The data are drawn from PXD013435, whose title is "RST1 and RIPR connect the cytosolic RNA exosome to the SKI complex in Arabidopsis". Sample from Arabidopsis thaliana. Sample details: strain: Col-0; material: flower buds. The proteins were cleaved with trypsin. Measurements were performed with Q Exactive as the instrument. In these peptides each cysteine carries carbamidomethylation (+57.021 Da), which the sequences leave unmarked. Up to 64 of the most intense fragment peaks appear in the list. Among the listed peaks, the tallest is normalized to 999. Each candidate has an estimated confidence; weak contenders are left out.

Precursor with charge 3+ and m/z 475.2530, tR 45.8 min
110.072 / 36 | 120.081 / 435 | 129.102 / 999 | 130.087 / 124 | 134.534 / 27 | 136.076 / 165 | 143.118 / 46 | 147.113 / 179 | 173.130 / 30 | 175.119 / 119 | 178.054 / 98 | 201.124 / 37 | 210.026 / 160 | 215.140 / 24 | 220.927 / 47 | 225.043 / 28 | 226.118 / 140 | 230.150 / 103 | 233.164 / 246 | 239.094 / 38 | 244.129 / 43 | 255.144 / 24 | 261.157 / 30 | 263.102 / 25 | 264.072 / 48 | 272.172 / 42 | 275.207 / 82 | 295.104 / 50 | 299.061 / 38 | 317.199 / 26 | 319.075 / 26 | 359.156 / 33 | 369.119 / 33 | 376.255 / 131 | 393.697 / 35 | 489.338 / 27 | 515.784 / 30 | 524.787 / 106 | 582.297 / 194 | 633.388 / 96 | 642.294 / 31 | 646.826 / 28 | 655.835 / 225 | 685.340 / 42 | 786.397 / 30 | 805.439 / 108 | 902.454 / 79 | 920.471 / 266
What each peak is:
y1	147.113
y2	275.207
y3	376.255
y4	489.338
y6	633.388
y6++	317.199
y8	805.439
y9	920.471
y10++	524.787
y11++	582.297
y12++	655.835
b2	261.157
y1-H2O	129.102
y1-NH3	130.087
y9-H2O	902.454
y10-H2O++	515.784
y12-H2O++	646.826
b4-NH3++	244.129
a2	233.164
internal-SI-CO	173.130
internal-SI	201.124
internal-IT	215.140
internal-TK	230.150
internal-FD	263.102
internal-DKN[Deamidated]	359.156
immonium F	120.081
Best hit: LFDKN[Deamidated]GDGSITKK (high, 99%)
Mods: deamidation on N5
Mass error: +1.2 ppm
Share of listed intensity explained: 74%
Bond coverage: 10 of 12
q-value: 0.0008
Precursor neutral mass: 1422.737 Da
Order not shown by the fragments: G6-D7, G8-S9